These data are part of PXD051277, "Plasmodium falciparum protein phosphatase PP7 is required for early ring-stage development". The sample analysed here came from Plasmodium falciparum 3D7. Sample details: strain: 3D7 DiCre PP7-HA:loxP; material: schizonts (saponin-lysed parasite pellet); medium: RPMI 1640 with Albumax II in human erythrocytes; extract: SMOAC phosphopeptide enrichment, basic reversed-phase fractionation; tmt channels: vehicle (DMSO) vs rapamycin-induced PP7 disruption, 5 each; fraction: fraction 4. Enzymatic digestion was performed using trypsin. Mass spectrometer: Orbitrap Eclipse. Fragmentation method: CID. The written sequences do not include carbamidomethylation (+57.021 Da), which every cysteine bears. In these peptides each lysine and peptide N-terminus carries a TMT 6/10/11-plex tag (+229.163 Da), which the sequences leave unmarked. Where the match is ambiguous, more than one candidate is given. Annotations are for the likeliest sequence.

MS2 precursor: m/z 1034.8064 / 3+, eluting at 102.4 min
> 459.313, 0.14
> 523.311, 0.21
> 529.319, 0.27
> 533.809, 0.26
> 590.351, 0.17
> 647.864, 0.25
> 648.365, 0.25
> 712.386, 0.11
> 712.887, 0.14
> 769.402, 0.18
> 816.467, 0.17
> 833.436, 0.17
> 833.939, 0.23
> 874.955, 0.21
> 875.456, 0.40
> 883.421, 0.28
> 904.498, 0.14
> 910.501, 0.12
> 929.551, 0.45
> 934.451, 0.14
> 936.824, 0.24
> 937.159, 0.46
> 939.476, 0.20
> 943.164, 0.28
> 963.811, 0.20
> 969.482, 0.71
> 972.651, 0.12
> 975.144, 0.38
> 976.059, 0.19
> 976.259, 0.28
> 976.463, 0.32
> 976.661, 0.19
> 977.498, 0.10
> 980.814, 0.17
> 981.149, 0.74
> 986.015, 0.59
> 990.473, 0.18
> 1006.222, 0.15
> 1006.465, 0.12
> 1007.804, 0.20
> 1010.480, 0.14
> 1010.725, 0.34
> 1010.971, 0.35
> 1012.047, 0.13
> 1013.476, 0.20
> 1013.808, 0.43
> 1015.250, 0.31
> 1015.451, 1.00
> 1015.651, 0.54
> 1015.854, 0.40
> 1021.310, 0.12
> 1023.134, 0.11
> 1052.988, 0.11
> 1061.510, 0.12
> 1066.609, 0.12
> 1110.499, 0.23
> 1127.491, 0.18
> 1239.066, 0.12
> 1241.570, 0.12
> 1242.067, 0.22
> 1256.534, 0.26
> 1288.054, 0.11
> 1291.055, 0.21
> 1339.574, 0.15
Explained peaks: {"523.31": "y2", "883.42": "y5", "1127.49": "y7", "1256.53": "y8", "529.32": "b3", "816.47": "b6", "929.55": "b7", "1066.61": "b8", "533.81": "b8²⁺", "590.35": "b9²⁺", "647.86": "b10²⁺", "712.39": "b11²⁺", "769.40": "b12²⁺", "833.44": "b13²⁺", "1052.99": "b16²⁺", "1110.50": "b17²⁺", "459.31": "y2-CH4SO", "934.45": "y6-CH4SO", "1339.57": "y9-H3PO4", "874.96": "b14-H3PO4²⁺", "939.48": "b15-H3PO4²⁺", "1061.51": "b17-H3PO4²⁺", "1241.57": "b20-H3PO4²⁺", "1013.48": "p-CH4SO³⁺", "648.37": "b10²⁺+i", "712.89": "b11²⁺+i", "833.94": "b13²⁺+i", "875.46": "b14-H3PO4²⁺+i", "1013.81": "p-CH4SO³⁺+i", "1242.07": "b20-H3PO4²⁺+i"}
What it could be:
* IADSSLLHIDENQT(+79.97)EEDNMDM(+15.99)K (98%)
Molecular formula: C119[13C]8H207N30[15N]2O51PS2; Matched intensity: 39%; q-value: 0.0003; From protein: Phospholipid-transporting ATPase (PF3D7_1219600, Q8I5L4); Protein positions: 561-582; Organism: Plasmodium falciparum; Neutral mass: 3101.397 Da; Order taken from the database: I1-D3, S4-L6, N18-D20, M21-K22